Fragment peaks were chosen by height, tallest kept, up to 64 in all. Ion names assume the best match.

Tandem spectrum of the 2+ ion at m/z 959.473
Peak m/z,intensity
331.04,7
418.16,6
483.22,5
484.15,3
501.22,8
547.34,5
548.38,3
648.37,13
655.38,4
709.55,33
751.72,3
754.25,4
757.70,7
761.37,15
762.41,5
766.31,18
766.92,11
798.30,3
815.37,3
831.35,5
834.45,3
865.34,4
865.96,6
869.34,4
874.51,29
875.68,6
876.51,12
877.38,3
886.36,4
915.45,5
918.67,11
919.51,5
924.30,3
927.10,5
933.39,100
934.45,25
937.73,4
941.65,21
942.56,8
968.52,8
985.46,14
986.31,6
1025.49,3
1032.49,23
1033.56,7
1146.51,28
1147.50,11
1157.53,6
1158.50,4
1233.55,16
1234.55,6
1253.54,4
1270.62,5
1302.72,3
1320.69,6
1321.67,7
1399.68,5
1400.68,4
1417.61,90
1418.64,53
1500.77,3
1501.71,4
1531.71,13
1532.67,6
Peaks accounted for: 331.04 y3+ +LAK; 418.16 y4+ +S; 547.34 y5+ +E; 648.37 y6+ +T; 761.37 y7+ +L; 876.51 y8+ +D; 933.39 y9+ +G; 1032.49 y10+ +V; 1146.51 y11+ +N; 1233.55 y12+ +S; 1320.69 y13+ +S; 1417.61 y14+ +P; 709.55 y14++; 1531.71 y15+ +N; 766.31 y15++; 874.51 y17++ +SE; 501.22 b5+; 886.36 b9+; 985.46 b10+ +V; 1157.53 b12+ +GD; 1270.62 b13+ +L; 915.45 y9-H2O+; 1302.72 y13-H2O+; 1399.68 y14-H2O+; 483.22 b5-H2O+; 754.25 b8-H2O+; 869.34 b9-NH3+; 1025.49 b11-NH3+; 1253.54 b13-NH3+; 762.41 y7+ isotope; 877.38 y8+ isotope; 934.45 y9+ isotope; 986.31 b10+ isotope; 1033.56 y10+ isotope; 1147.50 y11+ isotope; 1158.50 b12+ isotope; 1234.55 y12+ isotope; 1418.64 y14+ isotope; 1532.67 y15+ isotope
Interpretation: AVSENPSSNVGDLTESLAK, probability 99%
Mods: none
Monoisotopic mass: 1916.9327 Da
Explained intensity: 81%
Bonds covered: 14 of 18
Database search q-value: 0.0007
Neutral mass: 1916.931 Da
Order not fixed by the main ion series: A1-V2, S3-E4, L17-K19

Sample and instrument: Digestion of the proteins employed trypsin. The measurements used LTQ Orbitrap Velos as the mass spectrometer and CID for fragmentation. Fragment tolerance: 0.5 m/z.